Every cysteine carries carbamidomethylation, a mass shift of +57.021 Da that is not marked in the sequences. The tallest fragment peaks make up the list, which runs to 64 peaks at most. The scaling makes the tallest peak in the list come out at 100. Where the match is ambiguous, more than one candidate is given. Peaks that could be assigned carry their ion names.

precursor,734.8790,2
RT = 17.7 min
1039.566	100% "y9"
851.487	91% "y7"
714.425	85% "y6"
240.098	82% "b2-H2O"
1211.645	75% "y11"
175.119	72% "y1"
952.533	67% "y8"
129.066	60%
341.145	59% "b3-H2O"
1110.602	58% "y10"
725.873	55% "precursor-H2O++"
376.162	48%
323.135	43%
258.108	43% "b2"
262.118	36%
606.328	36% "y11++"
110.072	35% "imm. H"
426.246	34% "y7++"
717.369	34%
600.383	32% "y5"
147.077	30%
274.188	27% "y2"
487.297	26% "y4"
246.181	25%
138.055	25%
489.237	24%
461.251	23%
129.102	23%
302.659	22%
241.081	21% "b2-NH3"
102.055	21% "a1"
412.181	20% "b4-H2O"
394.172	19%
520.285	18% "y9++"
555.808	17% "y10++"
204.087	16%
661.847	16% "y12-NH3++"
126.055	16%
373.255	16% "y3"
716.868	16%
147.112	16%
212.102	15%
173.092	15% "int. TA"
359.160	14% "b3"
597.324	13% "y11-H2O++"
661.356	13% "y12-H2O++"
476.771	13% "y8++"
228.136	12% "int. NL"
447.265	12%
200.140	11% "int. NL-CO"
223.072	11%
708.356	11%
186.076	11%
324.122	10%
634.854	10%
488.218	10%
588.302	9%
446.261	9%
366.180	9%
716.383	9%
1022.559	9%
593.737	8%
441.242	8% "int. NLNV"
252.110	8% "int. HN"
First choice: EQTASTHNLNVVR
Confidence in the match: high
PTMs: none; Calculated monoisotopic mass: 1467.7430 Da; Explained intensity: 66%; Protein's organism: Echinococcus multilocularis; Observed mass: 1467.743 Da

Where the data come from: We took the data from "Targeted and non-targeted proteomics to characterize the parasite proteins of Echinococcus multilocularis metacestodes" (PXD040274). The specimen is from Echinococcus multilocularis. Experimental condition: material: metacestode vesicle tissue; method: nanoLC C18, Q Exactive, data-dependent label-free. The digest was prepared with trypsin. Fragmentation type: HCD.